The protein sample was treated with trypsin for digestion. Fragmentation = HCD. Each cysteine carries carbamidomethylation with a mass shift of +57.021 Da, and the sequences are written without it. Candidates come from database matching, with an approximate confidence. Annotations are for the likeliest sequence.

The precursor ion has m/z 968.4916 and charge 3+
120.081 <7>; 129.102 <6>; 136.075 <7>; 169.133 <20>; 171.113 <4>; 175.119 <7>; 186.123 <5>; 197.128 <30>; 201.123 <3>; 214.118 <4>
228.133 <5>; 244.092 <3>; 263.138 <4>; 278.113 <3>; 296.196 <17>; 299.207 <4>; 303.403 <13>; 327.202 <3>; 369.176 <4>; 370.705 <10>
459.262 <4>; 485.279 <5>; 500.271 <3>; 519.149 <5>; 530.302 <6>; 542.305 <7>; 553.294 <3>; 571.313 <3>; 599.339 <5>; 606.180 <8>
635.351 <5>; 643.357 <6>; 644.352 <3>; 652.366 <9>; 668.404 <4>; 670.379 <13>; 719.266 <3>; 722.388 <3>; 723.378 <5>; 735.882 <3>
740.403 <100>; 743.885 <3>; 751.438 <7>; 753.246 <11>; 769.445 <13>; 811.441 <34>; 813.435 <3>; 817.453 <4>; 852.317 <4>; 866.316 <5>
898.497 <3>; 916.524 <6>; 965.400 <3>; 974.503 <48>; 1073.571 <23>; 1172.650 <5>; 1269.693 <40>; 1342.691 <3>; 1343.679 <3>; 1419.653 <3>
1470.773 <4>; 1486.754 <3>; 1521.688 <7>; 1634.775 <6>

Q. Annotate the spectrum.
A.
175.119	y1
485.279	y4
542.305	y5
643.357	y6
740.403	y7
370.705	y7^2+
811.441	y8
974.503	y9
1073.571	y10
1172.650	y11
1269.693	y12
635.351	y12^2+
813.435	y15^2+
171.113	b2
228.133	b3
327.202	b4
670.379	b7
769.445	b8
1521.688	b14
1634.775	b15
263.138	y5-NH3^2+
722.388	y7-H2O
723.378	y7-NH3
652.366	b7-H2O
751.438	b8-H2O
898.497	b9-H2O
299.207	a4
169.133	PV-CO internal
186.123	VN-CO internal
197.128	PV internal
214.118	VN internal
244.092	DQ internal
296.196	PVV internal
459.262	PVVY internal
519.149	CDQD internal
120.081	immonium F
136.075	immonium Y

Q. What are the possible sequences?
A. AVGVETLVFSCDQDLPVVYAPTGPVNR 0.99

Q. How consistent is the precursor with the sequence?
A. The calculated m/z equals 968.4918; accordingly, the error equals -0.2 ppm.

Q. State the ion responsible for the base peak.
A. Ion y7 is the peak at m/z 740.403: the last 7 residues (PTGPVNR), charge 1+.

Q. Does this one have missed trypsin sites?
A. Missed sites: 0.